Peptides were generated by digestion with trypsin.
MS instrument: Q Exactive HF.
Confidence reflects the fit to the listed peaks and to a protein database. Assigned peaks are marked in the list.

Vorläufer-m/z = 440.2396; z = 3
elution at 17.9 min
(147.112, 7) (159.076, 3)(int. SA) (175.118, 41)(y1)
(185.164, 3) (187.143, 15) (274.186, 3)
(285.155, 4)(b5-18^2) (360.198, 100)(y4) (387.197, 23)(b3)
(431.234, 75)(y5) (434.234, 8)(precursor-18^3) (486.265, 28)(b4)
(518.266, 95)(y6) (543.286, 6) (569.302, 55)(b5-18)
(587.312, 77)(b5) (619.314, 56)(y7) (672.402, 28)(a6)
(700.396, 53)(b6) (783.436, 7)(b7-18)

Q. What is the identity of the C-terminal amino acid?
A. The residue is arginine (R).

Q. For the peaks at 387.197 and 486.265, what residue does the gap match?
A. Observed 99.068, residue mass 99.068, matched to valine (V).

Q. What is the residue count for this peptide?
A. Residue count: 13.

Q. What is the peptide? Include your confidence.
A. RTEVTLTSAGGAR
Match confidence: confident, 99%